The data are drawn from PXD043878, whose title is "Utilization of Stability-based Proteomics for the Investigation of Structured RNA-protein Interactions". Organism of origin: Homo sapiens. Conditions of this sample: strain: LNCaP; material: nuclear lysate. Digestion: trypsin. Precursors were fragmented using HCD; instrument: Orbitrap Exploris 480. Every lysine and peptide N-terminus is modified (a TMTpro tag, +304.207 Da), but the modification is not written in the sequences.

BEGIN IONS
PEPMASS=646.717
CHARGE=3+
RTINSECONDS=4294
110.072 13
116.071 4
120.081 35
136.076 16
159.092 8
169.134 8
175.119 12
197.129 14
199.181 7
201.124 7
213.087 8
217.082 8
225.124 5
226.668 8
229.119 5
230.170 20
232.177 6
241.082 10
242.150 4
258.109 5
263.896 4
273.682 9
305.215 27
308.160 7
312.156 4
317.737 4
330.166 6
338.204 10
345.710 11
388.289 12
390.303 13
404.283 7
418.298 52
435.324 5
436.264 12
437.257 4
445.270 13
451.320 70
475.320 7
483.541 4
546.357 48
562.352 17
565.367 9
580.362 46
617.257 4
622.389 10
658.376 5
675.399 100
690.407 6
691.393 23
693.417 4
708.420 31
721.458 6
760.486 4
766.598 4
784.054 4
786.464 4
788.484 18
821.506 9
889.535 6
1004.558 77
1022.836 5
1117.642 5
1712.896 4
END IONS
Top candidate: LQELTDLLQEK
Est. probability: 0.99
Competing matches: nothing close
PTMs: only the fixed ones
Calculated monoisotopic mass: 1937.1330 Da
Share of listed intensity explained: 65%
Cleavages seen: 10 of 10
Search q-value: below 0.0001
Annotation: 675.399 b3 | 1004.558 b6 | 451.320 y1 | 418.298 b1 | 546.357 b2 | 580.362 y2 | 708.420 y3 | 305.215 tag ion | 691.393 y3-NH3 | 788.484 b4 | 562.352 y2-H2O | 390.303 a1 | 345.710 y3-H2O²⁺ | 821.506 y4 | 217.082 int TD | 201.124 int DL-CO | 330.166 int LTD | 690.407 y3-H2O | 889.535 b5 | 1117.642 b7 | 658.376 b3-NH3 | 258.109 int QE | 229.119 int DL | 760.486 a4 | 242.150 int LQ | 312.156 int LTD-H2O